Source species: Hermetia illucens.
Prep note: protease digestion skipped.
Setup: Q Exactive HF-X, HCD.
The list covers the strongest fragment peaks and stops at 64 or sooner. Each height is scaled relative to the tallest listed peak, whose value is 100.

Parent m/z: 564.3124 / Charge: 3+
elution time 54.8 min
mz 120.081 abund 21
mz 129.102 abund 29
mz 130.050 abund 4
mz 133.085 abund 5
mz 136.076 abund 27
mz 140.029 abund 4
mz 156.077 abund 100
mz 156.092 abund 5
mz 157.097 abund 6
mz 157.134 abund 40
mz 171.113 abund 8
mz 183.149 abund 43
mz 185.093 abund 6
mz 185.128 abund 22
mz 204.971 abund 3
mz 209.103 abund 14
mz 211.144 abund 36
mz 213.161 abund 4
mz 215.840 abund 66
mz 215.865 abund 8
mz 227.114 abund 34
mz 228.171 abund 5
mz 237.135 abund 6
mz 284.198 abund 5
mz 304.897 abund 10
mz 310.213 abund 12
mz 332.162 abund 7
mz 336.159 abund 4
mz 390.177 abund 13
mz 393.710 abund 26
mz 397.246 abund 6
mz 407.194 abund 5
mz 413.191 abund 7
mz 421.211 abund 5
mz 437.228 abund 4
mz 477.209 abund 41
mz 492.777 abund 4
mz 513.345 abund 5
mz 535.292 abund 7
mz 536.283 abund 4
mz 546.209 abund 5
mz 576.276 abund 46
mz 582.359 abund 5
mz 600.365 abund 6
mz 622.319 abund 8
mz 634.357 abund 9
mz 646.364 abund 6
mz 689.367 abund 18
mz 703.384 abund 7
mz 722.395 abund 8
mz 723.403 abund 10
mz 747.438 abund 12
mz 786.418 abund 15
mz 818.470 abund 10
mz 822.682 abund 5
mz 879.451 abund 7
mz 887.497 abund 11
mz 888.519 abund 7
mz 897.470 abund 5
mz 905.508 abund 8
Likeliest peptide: AIVKTSFASPLVSYAH
Match probability: 0.50
Alternatives: AIVKTSFASPIVSYAH (confidence 0.50)
Mass alone cannot separate the I and L versions.
Ion assignments (top candidate):
120.081 → F immonium
136.076 → Y immonium
156.077 → y1
157.097 → internal-SP-CO
157.134 → a2
183.149 → internal-PL-CO
185.093 → internal-SP
185.128 → b2
209.103 → y2-H2O
211.144 → internal-PL
213.161 → internal-IV
227.114 → y2
228.171 → internal-VK
284.198 → b3
310.213 → internal-PLV
390.177 → y3
393.710 → y7 2+
397.246 → internal-SPLV
407.194 → internal-TSFA
421.211 → internal-VSYA
437.228 → y8 2+
477.209 → y4
492.777 → b10-H2O 2+
513.345 → b5
576.276 → y5
582.359 → b6-H2O
600.365 → b6
689.367 → y6
747.438 → b7
786.418 → y7
818.470 → b8
887.497 → b9-H2O
905.508 → b9